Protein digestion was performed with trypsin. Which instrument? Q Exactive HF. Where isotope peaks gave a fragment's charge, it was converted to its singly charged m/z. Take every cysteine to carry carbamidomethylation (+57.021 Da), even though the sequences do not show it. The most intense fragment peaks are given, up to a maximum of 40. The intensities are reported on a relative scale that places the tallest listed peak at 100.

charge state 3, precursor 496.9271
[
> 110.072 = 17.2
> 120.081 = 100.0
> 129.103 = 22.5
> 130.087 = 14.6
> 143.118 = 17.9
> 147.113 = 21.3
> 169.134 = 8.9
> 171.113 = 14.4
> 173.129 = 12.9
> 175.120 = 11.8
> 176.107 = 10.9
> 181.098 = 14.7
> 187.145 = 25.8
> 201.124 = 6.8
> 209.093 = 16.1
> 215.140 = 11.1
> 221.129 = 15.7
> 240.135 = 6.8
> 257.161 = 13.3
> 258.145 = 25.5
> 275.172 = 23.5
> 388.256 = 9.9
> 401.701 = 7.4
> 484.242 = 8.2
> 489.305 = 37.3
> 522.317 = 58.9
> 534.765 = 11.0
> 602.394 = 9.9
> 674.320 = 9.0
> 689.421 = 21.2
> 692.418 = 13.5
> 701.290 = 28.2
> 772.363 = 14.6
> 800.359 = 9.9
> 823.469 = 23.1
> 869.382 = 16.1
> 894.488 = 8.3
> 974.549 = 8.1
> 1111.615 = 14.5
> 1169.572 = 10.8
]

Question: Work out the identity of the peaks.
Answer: y1 (147.11); y2 (275.17); y3 (388.26); y4 (489.31); y5 (602.39); y6 (689.42); y9 (974.55); y10 (1111.62); b6 (701.29); b7 (800.36); y1-H2O (129.10); y1-NH3 (130.09); y2-H2O (257.16); y2-NH3 (258.15); b8-H2O (869.38); a2 (221.13); a7 (772.36); internal SL-CO (173.13); internal LT-CO (187.15); internal SL (201.12); internal LT (215.14); immonium H (110.07); immonium F (120.08)

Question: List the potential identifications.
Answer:
1. FTEHGEVSLTIQK - 99%

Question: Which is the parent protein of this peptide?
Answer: histidine kinase (SMACR_00616, A0A8S8ZHC5), residues 839 to 851.

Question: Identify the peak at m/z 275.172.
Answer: The peak at m/z 275.172 is y2: the last 2 residues (QK), charge 1+.

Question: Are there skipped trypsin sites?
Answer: No.

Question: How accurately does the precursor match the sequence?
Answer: Calc. m/z 496.9279, error -1.7 ppm.